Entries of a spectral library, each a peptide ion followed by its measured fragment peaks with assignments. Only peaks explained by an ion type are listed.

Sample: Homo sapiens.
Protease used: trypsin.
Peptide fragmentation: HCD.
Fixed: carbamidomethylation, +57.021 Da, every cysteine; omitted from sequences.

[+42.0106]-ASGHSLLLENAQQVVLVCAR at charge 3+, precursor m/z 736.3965
110.071 17 H immonium
173.128 19 int SL-CO
175.119 39 y1
185.165 29 int VL-CO
186.087 9 int NA
200.103 13 int AQ
200.139 11 int QV-CO
201.123 19 int SL
213.160 11 int VL
215.138 13 int LE-CO
228.133 10 int QV
243.133 9 int LE
246.155 9 y2
257.124 12 int QQ
315.129 12 int ENA
339.166 11 int LEN-H2O
357.176 15 int LEN
389.160 20 y3-NH3
395.165 17 b4
406.186 19 y3
482.198 29 b5
488.226 10 y4-NH3
505.254 27 y4
568.288 11 b11 2+
577.272 30 b6-H2O
595.281 46 b6
618.337 48 y5
708.366 91 b7
717.407 100 y6
745.881 19 b14 2+
816.477 50 y7
821.450 46 b8
927.502 12 y8-NH3
944.537 39 y8
950.492 35 b9
1064.543 21 b10
1135.574 25 b11
Chance of being right: 99%